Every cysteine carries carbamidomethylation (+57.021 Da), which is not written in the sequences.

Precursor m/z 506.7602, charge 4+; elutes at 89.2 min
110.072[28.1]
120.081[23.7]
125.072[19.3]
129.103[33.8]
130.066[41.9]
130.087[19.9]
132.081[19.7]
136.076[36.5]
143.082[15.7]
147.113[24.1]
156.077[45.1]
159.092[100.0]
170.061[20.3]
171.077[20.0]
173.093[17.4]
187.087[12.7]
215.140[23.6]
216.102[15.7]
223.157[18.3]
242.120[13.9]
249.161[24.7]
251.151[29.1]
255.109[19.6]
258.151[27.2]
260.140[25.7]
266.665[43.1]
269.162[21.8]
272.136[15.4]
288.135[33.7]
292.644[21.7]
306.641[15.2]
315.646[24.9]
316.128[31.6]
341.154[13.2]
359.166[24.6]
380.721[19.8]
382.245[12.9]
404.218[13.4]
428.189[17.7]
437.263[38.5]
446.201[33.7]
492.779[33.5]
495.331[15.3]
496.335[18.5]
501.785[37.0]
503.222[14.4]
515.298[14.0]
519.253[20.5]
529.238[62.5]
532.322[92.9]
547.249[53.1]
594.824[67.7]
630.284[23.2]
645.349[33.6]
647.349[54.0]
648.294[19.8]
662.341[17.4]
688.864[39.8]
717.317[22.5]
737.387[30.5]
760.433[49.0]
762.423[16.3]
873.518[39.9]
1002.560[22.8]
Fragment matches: y1 +K at 147.113; y4 +QRT at 532.322; y4(2+) at 266.665; y5 +D at 647.349; y6 +L at 760.433; y6(2+) at 380.721; y7 +L at 873.518; y7(2+) at 437.263; y8 +E at 1002.560; y8(2+) at 501.785; y9(2+) +W at 594.824; y10(2+) +T at 645.349; y11(2+) +S at 688.864; b2 +DR at 272.136; b3 +S at 359.166; b4 +S at 446.201; b5 +T at 547.249; b6 +T at 648.294; y1-H2O at 129.103; y1-NH3 at 130.087; y4-NH3 at 515.298; y4-NH3(2+) at 258.151; y8-H2O(2+) at 492.779; b2-NH3 at 255.109; b4-H2O at 428.189; b5-H2O at 529.238; b6-H2O at 630.284; b6-H2O(2+) at 315.646; b7-H2O at 717.317; b9-NH3(2+) at 503.222; a5 at 519.253; int TW-CO at 260.140; int TW at 288.135; int WE at 316.128; immonium W at 159.092
Proposed peptide: DRSSTTSTWELLDQRTK, very high
PTMs: none; Chemical formula: C84H138N26O32; Calculated mass: 2022.9970 Da; Protein: Probable cysteine--tRNA ligase, mitochondrial (CARS2, Q9HA77); Position in protein: 542-558; Neutral mass: 2023.012 Da

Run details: The sample was prepared from Homo sapiens. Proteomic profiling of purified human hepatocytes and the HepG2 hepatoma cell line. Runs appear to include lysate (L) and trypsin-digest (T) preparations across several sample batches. Sample conditions: method: Q Exactive, LC-MS/MS. Digestion was done with trypsin. MS2 fragmentation method: HCD.